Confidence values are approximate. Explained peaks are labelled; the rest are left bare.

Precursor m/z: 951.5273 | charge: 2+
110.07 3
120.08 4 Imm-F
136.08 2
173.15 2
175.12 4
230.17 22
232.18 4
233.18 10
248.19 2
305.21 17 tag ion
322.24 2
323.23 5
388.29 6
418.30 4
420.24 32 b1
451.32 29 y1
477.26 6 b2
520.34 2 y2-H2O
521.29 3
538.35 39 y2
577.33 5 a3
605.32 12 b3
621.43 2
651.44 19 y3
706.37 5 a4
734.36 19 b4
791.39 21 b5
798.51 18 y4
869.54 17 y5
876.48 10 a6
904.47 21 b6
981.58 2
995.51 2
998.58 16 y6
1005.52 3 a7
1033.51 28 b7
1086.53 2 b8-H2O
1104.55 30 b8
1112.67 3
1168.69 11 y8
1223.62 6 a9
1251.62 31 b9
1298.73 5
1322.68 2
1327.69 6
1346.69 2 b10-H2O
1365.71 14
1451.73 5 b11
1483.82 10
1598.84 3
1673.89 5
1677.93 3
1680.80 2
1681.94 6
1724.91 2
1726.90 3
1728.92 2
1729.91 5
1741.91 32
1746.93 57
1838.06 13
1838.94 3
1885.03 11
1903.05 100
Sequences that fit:
#1 [+304.2071]-DGQEGIEAFISK[+304.2071] (0.99)
PTMs: a TMTpro tag on the N-terminus and a TMTpro tag on K12; Precursor mass error: +0.5 ppm; Matched intensity: 53%; Organism: Python bivittatus

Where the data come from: The sample originates from Python bivittatus. Experimental condition: material: heart ventricle tissue; mixed: pooled feeding timepoints (TMT multiplex). Proteins were subjected to digestion with trypsin. Measurements were performed with Q Exactive HF-X as the instrument. The software merged each recognised isotope cluster into one peak at charge 1.